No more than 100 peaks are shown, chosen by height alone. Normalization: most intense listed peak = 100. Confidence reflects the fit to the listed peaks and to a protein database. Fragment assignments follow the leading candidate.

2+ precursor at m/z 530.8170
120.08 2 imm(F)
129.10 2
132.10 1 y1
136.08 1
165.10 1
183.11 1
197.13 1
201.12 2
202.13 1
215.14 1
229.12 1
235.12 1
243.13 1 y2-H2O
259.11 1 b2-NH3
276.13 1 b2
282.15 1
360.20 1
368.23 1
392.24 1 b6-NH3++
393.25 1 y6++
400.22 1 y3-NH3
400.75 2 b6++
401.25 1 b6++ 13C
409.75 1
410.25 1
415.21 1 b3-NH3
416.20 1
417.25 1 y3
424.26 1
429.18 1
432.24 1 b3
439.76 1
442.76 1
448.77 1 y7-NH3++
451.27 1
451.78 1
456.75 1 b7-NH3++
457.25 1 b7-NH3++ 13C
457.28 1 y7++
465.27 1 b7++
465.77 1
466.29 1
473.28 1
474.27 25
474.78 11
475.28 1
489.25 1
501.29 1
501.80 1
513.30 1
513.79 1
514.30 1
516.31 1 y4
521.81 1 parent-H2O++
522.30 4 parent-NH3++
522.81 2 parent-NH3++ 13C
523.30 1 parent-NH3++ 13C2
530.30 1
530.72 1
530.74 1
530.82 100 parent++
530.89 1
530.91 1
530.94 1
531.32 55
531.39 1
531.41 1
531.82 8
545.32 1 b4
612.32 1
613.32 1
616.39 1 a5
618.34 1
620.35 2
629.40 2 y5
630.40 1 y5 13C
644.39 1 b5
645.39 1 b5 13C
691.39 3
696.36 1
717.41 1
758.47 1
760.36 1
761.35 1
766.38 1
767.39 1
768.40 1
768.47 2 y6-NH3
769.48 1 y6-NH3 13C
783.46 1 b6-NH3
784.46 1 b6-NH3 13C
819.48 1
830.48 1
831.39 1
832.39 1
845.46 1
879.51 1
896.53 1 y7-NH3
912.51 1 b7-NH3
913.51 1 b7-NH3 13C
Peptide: FQRLVREI - 99%
PTMs: none; Formula: C48H81N15O12; Precursor error: +0.5 ppm; Matched intensity: 49%; Bonds covered: 7 of 7; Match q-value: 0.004; Precursor neutral mass: 1059.619 Da; Order taken from the database: none

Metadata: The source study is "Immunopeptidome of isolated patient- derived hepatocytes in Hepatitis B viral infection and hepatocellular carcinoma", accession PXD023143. organism=Homo sapiens. Recorded for this sample: extract: HLA-I bound peptides (immunoprecipitation). Proteolytic digestion was not part of the sample preparation. Measured on Orbitrap Fusion Lumos (HCD).